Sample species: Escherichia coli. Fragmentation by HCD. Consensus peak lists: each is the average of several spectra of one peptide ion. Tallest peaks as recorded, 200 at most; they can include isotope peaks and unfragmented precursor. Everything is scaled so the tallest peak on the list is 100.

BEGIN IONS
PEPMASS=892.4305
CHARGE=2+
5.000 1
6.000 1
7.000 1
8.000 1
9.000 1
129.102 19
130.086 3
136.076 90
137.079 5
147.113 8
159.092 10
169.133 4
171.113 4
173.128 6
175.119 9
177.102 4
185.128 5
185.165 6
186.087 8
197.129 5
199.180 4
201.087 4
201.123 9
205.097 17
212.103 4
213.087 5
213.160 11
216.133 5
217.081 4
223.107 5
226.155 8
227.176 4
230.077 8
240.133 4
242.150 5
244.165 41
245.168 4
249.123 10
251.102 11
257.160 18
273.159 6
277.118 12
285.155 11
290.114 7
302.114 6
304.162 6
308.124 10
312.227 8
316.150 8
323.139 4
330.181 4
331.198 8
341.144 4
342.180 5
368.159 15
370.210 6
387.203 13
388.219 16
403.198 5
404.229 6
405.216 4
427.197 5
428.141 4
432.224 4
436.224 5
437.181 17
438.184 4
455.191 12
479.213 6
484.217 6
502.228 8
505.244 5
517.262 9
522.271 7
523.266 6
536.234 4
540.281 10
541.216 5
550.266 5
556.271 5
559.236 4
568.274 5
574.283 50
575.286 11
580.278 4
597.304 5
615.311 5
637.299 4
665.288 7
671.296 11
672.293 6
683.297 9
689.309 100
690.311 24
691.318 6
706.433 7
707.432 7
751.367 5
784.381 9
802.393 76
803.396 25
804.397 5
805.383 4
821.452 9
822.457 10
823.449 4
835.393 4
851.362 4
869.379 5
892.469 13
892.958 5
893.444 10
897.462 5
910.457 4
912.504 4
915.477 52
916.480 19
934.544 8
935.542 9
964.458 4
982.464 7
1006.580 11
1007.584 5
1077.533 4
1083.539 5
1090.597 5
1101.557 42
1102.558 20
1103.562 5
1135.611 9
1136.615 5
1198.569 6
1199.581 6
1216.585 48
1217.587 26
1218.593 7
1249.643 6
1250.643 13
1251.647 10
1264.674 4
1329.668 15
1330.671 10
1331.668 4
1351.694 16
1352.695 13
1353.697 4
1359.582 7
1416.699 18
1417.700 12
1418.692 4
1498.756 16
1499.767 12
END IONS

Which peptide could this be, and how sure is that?
FGYSLDWLLN[+0.9840]GEGSPK (prob. 99%)

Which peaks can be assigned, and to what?
129.10 y1-H2O+, 130.09 y1-NH3+, 136.08 imm Y, 137.08 imm Y 13C, 147.11 y1+, 159.09 imm W, 173.13 internal SL-CO, 177.10 a2+, 199.18 internal LL-CO, 201.12 internal SL, 205.10 b2+, 223.11 internal YS-CO, 226.16 y2-H2O+, 227.18 internal LL, 244.17 y2+, 245.17 y2+ 13C, 251.10 internal YS, 290.11 internal GYS-H2O, 302.11 internal DW, 308.12 internal GYS, 316.15 internal SLD, 331.20 y3+, 368.16 b3+, 370.21 y4-H2O+, 388.22 y4+, 427.20 a4+, 437.18 b4-H2O+, 438.18 b4-H2O+ 13C, 455.19 b4+, 479.21 internal YSLD, 502.23 internal SLDW, 517.26 y5+, 540.28 a5+, 550.27 b5-H2O+, 556.27 y6-H2O+, 568.27 b5+, 574.28 y6+, 575.29 y6+ 13C, 665.29 b6-H2O+, 671.30 y7-H2O+, 672.29 y7-H2O+ 13C, 683.30 b6+, 689.31 y7+, 690.31 y7+ 13C, 691.32 y7+ 13C2, 784.38 y8-H2O+, 802.39 y8+, 803.40 y8+ 13C, 804.40 y8+ 13C2, 869.38 b7+, 897.46 y9-H2O+, 915.48 y9+, 916.48 y9+ 13C, 964.46 b8-H2O+, 982.46 b8+, 1077.53 b9-H2O+, 1083.54 y10-H2O+, 1101.56 y10+, 1102.56 y10+ 13C, 1103.56 y10+ 13C2, 1198.57 y11-H2O+, 1199.58 y11-H2O+ 13C, 1216.59 y11+, 1217.59 y11+ 13C, 1218.59 y11+ 13C2, 1329.67 y12+, 1330.67 y12+ 13C, 1331.67 y12+ 13C2, 1416.70 y13+, 1417.70 y13+ 13C, 1418.69 y13+ 13C2